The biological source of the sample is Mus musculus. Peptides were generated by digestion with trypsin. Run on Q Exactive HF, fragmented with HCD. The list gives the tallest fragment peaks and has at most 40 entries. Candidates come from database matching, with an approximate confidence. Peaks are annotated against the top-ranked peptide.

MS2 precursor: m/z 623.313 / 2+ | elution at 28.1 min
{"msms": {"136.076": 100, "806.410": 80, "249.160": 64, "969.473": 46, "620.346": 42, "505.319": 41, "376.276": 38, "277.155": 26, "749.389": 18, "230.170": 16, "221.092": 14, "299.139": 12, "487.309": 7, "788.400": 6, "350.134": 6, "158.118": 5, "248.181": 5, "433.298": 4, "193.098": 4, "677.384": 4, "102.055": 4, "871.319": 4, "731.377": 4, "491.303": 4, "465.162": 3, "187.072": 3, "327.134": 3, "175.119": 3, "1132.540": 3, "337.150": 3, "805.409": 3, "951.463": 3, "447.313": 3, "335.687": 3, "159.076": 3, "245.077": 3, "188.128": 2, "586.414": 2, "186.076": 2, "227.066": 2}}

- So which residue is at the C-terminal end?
  Lysine (K).

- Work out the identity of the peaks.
  y1 376.276 | y2 505.319 | y3 620.346 | y4 749.389 | y5 806.410 | y6 969.473 | y7 1132.540 | b2 277.155 | y2-H2O 487.309 | y4-H2O 731.377 | y5-H2O 788.400 | y6-H2O 951.463 | a2 249.160 | GE-CO internal 159.076 | GE internal 187.072 | YG-CO internal 193.098 | YG internal 221.092 | ED-H2O internal 227.066 | ED internal 245.077 | YY-CO internal 299.139 | YY internal 327.134 | YGE internal 350.134 | YGED internal 465.162 | immonium E 102.055 | immonium Y 136.076 | cleaved tag 230.170

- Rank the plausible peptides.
  LYYGEDEK[TMT6plex], high

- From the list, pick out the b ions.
  b2.